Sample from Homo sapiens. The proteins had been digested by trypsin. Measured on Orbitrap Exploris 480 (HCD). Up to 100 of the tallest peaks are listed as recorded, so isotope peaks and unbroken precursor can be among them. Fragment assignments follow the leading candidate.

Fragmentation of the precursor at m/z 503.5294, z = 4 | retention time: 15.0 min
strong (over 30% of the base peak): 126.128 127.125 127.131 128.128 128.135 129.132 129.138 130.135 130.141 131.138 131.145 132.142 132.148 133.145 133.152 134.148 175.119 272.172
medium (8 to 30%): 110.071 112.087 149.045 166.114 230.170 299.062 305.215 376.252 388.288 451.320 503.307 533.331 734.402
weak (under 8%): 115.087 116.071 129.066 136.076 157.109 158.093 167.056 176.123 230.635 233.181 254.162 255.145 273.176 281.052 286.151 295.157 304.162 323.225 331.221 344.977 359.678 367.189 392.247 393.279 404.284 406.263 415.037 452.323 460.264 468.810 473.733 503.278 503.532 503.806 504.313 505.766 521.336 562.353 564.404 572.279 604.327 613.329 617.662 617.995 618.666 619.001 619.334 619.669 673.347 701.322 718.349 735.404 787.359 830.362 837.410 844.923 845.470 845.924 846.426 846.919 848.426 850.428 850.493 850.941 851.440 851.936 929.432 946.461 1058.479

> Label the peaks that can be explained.
  112.087 imm. R-NH3
  126.128 reporter
  127.125 reporter
  127.131 reporter
  128.128 reporter
  128.135 reporter
  129.132 reporter
  129.138 reporter
  130.135 reporter
  130.141 reporter
  131.138 reporter
  131.145 reporter
  132.142 reporter
  132.148 reporter
  133.145 reporter
  133.152 reporter
  134.148 reporter
  157.109 y1-H2O
  158.093 y1-NH3
  166.114 y2²⁺
  175.119 y1
  176.123 y1 M+1
  230.635 y3²⁺
  286.151 y4-H2O²⁺
  295.157 y4²⁺
  305.215 whole tag
  331.221 y2
  359.678 y5²⁺
  376.252 b1
  460.264 y3
  468.810 b3²⁺
  473.733 y7²⁺
  503.532 precursor⁴⁺
  533.331 b4²⁺
  572.279 y4-NH3
  701.322 y5-NH3
  718.349 y5
  830.362 y6-NH3
  929.432 y7-NH3
  946.461 y7
  1058.479 y8-NH3

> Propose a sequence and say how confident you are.
[TMTpro]-AQK[TMTpro]EVEEEERR
Reliability: near certain, 99%
Other possibilities: n/a

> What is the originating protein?
LIM and calponin homology domains-containing protein 1 (LIMCH1, Q9UPQ0), residues 806 to 816.

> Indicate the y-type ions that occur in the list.
y1, y2, y3, y4, y5 and y7.

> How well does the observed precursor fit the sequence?
Error in ppm: -5.3 (calculated m/z 503.5321).